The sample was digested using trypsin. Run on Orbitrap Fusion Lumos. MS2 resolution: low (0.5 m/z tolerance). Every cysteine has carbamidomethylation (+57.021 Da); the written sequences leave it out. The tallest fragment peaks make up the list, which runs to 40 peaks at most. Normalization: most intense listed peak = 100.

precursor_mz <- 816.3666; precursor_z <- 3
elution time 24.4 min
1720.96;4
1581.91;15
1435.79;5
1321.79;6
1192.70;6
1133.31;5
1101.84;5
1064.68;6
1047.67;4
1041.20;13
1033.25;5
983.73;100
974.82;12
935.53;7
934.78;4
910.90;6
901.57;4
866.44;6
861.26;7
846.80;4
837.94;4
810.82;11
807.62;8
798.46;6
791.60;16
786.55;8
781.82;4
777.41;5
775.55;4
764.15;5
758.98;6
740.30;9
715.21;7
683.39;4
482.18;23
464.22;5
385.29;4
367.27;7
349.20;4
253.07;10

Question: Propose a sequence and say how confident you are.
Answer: NDHDPGTEPYEQYDRQQGAVK
Confidence: high
Alternative assignments: none found

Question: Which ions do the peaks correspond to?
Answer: 349.20 b3-H2O | 367.27 b3 | 464.22 b4-H2O | 482.18 b4 | 683.39 b12-H2O++ | 740.30 y19+++ | 786.55 y7 | 791.60 y13++ | 810.82 p-H2O+++ | 866.44 b8 | 901.57 y8 | 974.82 y17-H2O++ | 983.73 y17++ | 1041.20 y18++ | 1047.67 y9-NH3 | 1064.68 y9 | 1101.84 b19++ | 1192.70 y10 | 1321.79 y11 | 1581.91 y13

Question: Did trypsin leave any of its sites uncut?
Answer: Cleavage was missed after R15, for a total of 1.

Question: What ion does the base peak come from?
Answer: The identity of the m/z 983.73 peak is y17++: the last 17 residues (PGTEPYEQYDRQQGAVK), charge 2+.

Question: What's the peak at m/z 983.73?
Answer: m/z 983.73 represents y17++, namely the last 17 residues (PGTEPYEQYDRQQGAVK), charge 2+.

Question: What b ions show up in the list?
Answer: b3, b4, b8 and b19.